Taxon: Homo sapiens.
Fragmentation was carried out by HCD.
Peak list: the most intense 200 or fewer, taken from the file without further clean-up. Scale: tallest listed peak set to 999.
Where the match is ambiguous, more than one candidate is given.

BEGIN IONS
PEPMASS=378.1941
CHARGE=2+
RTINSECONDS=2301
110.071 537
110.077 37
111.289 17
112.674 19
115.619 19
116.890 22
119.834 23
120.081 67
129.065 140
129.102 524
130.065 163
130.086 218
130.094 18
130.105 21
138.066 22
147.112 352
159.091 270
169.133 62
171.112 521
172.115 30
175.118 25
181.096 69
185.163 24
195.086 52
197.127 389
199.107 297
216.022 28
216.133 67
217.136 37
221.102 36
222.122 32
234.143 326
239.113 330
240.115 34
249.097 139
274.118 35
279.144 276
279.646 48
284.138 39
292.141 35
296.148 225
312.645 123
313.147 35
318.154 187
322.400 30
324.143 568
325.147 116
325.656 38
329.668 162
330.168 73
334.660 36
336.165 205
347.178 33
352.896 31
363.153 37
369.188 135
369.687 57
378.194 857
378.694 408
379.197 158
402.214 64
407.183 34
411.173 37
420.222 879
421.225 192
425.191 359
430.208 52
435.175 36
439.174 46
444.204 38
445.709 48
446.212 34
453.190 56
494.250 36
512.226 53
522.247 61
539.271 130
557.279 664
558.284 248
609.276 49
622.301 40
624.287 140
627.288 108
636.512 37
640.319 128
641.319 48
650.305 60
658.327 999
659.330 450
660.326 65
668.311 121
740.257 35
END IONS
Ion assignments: 147.112: y1, 234.143: y2, 420.222: y3, 557.279: y4, 279.144: y4²⁺, 658.327: y5, 329.668: y5²⁺, 199.107: b2, 336.165: b3, 522.247: b4, 609.276: b5, 129.102: y1-H2O, 130.086: y1-NH3, 216.133: y2-H2O, 402.214: y3-H2O, 539.271: y4-H2O, 640.319: y5-H2O, 181.096: b2-H2O, 318.154: b3-H2O, 171.112: a2, 494.250: a4, 369.188: parent-H2O²⁺, 378.194: parent²⁺, 221.102: internal TH-H2O, 239.113: internal TH, 274.118: internal WS, 296.148: internal HW-CO, 324.143: internal HW, 407.183: internal THW-H2O, 411.173: internal HWS, 425.191: internal THW, 512.226: internal THWS, 110.071: immonium H, 159.091: immonium W, 172.115: a2+i, 240.115: internal TH+i, 279.646: y4²⁺+i, 325.147: internal HW+i, 330.168: y5²⁺+i, 369.687: parent-H2O²⁺+i, 378.694: parent²⁺+i, 379.197: parent²⁺+2i, 421.225: y3+i, 558.284: y4+i, 641.319: y5-H2O+i, 659.330: y5+i
Sequences that fit:
1) PTHWSK (prob. 98%)
Elemental formula: C35H50N10O9
Precursor mass error: -3.4 ppm
Intensity explained: 81%
Cleavages seen: 5 of 5
From protein: Cell division cycle and apoptosis regulator protein 1 (CCAR1, Q8IX12)
Position in protein: 628-633
Organism: Homo sapiens
Observed mass: 754.374 Da
Residues the ladder does not order: none